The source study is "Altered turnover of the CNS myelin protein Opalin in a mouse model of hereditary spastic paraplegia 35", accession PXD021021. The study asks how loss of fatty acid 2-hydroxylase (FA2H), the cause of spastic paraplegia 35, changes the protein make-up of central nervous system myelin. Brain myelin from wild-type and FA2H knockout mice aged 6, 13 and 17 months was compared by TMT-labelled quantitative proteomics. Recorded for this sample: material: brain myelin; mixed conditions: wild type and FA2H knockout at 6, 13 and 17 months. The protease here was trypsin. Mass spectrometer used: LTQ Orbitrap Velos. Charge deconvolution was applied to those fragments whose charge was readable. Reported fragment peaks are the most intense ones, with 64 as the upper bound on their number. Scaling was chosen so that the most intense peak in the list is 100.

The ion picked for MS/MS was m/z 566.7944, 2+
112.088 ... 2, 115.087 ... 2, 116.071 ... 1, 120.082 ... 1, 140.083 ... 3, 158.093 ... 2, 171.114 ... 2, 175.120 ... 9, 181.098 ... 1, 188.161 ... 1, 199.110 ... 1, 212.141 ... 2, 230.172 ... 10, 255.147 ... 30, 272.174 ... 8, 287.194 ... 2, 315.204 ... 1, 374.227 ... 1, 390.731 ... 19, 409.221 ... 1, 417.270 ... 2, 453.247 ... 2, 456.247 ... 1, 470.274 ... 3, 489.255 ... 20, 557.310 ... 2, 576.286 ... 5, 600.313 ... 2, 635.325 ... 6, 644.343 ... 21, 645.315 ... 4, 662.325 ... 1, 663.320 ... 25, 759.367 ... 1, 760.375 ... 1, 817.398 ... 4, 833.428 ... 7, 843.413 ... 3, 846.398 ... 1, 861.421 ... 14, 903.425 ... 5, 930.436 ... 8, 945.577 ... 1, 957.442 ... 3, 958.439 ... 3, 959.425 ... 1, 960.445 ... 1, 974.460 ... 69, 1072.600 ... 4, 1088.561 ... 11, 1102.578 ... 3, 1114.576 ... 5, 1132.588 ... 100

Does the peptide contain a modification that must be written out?
Yes, record a TMT 6/10/11-plex tag on the N-terminus.

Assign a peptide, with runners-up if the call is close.
(tmt)-GSDSSPTPR
Certainty: almost certain

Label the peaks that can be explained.
112.088 imm. R-NH3 | 158.093 y1-NH3 | 175.120 y1 | 230.172 whole tag | 255.147 y2-NH3 | 272.174 y2 | 287.194 b1 | 374.227 b2 | 453.247 y4-NH3 | 470.274 y4 | 489.255 b3 | 557.310 y5 | 576.286 b4 | 635.325 a5 | 644.343 y6 | 645.315 b5-H2O | 663.320 b5 | 759.367 y7 | 760.375 b6 | 833.428 a7 | 843.413 b7-H2O | 846.398 y8 | 861.421 b7 | 1132.588 prec

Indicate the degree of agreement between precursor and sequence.
Calculated m/z: 566.7934; error: +1.7 ppm.

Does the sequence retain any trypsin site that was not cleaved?
None were missed.

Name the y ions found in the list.
y1, y2, y4, y5, y6, y7 and y8.